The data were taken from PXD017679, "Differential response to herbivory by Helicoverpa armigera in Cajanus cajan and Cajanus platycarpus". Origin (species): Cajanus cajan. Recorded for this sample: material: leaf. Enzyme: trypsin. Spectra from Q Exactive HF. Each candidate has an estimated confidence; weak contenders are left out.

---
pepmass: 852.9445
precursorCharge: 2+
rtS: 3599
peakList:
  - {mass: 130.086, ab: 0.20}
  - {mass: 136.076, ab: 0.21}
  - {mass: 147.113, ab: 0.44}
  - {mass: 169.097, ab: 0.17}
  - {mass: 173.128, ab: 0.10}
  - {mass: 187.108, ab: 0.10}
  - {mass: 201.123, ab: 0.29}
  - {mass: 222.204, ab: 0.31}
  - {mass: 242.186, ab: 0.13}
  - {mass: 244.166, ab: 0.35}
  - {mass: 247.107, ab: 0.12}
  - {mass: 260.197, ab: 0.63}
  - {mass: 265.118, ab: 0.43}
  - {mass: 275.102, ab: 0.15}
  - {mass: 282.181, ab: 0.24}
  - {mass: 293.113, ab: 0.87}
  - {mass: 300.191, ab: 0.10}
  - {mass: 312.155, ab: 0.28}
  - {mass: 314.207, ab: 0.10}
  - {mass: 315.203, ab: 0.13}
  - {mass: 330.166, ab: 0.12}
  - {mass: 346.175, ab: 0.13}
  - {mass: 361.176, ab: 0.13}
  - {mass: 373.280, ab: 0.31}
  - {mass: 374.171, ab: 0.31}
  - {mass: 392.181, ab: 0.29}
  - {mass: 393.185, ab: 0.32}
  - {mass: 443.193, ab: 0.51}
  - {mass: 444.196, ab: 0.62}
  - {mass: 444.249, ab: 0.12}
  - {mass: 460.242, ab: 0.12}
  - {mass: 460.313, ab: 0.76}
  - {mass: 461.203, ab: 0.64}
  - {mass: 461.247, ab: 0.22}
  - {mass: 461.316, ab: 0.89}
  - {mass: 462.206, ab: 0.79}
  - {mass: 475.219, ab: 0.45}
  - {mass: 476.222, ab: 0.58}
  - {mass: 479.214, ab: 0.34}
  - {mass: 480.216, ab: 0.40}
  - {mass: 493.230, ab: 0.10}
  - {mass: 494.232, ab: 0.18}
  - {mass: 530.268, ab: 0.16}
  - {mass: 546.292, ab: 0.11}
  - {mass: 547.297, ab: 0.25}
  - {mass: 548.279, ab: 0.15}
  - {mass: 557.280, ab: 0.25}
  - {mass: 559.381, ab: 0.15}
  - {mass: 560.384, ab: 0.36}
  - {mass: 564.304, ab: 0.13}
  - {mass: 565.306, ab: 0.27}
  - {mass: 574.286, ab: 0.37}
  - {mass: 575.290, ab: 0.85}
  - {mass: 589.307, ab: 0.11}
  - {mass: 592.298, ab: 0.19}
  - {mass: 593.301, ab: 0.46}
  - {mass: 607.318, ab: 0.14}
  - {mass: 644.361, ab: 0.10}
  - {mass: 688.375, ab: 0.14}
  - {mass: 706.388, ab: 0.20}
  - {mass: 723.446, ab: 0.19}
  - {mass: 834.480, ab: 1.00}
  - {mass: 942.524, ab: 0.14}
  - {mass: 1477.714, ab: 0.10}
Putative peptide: KVEDQYAQVLSEAPK
P(correct): 90%
Other candidates: nothing close
PTMs: none | Elemental formula: C75H121N19O26 | Precursor mass error: +0.8 ppm | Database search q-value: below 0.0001
Fragment assignments: 130.086 is y1-NH3 | 136.076 is imm Y | 147.113 is y1 | 244.166 is y2 | 315.203 is y3 | 444.249 is y4 | 644.361 is y6 | 942.524 is y9 | 1477.714 is y13